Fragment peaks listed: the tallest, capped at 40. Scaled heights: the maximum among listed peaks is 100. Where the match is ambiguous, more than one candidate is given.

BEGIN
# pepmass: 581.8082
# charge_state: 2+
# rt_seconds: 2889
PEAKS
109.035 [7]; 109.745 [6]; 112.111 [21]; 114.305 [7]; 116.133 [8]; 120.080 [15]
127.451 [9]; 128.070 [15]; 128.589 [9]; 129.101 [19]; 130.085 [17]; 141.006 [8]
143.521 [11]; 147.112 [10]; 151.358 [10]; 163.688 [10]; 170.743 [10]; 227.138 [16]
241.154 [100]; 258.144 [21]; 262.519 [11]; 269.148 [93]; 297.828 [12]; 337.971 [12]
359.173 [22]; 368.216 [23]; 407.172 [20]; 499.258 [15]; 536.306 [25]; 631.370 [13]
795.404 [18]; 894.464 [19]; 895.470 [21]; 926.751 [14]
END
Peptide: (+26.02)-LEVMQFLEK
How sure: 85%
Modifications: an acetaldehyde adduct on the N-terminus | Error: -7.3 ppm | Share of listed intensity explained: 71% | Bond coverage: 5 of 8 | Taxon: Flavobacterium johnsoniae | Order not shown by the fragments: L1-E2, F6-E8
Interpreted peaks: {"147.11": "y1", "536.31": "y4", "795.40": "y6", "894.46": "y7", "269.15": "b2", "368.22": "b3", "499.26": "b4", "129.10": "y1-18", "130.09": "y1-17", "258.14": "y2-18", "112.11": "a1", "241.15": "a2", "359.17": "int VMQ", "407.17": "int MQF", "120.08": "F immonium", "895.47": "y7 isotope"}

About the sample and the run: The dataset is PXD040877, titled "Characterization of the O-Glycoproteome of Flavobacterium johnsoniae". Biological source: Flavobacterium johnsoniae UW101. Conditions of this sample: strain: UW101; material: soluble fraction; extract: SDS-PAGE gel bands, trypsin digest. The digestion used trypsin. Instrument = Orbitrap Fusion Lumos.